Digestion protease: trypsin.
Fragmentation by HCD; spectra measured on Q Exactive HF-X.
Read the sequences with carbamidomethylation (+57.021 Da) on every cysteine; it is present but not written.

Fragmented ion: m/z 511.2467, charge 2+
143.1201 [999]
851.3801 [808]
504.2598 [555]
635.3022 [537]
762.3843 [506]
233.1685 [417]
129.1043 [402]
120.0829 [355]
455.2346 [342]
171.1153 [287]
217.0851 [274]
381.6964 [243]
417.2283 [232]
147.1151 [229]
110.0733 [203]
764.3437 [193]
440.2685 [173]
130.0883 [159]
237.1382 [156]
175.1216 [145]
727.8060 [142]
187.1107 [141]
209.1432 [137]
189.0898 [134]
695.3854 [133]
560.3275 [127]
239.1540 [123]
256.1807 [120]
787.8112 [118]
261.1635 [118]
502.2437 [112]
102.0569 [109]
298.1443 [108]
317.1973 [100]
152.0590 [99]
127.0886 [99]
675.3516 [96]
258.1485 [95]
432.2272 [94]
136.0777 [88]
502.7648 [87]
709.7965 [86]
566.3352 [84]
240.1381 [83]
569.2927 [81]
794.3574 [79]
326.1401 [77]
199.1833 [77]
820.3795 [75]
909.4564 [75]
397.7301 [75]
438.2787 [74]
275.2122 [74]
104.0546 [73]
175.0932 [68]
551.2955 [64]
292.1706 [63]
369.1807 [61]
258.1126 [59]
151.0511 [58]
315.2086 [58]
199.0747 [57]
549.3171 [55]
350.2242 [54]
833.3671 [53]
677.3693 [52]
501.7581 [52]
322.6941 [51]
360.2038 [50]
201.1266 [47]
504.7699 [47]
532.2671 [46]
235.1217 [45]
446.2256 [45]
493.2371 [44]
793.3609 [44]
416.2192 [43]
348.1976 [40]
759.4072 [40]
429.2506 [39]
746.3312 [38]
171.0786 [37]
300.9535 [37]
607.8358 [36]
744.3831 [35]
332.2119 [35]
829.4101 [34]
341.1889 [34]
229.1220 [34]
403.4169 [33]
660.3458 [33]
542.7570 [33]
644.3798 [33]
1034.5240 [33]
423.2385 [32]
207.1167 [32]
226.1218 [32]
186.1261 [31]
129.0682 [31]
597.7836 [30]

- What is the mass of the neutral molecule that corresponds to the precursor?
  The neutral mass is 1020.479 Da, from (m/z − 1.00728) × 2.

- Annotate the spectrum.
  102.06 -> immonium E, 104.05 -> immonium M, 143.12 -> a2, 171.12 -> b2, 175.12 -> y1, 240.14 -> b3-H2O, 258.15 -> b3, 360.20 -> y3, 369.18 -> b4-H2O, 417.23 -> y4, 502.24 -> precursor-H2O(2+), 504.26 -> y5, 635.30 -> y6, 746.33 -> y7-H2O, 764.34 -> y7, 833.37 -> y8-H2O, 851.38 -> y8

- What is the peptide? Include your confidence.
  1. GISEMSGGQR | 99%

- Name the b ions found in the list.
  b2 and b3.

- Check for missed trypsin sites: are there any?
  None were missed.

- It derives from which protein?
  Spermidine/putrescine import ATP-binding protein PotA (potA, A0A2R8A302, Carnobacterium divergens), residues 134 to 143.

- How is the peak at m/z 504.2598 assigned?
  The identity of the m/z 504.2598 peak is y5: the last 5 residues (SGGQR), charge 1+.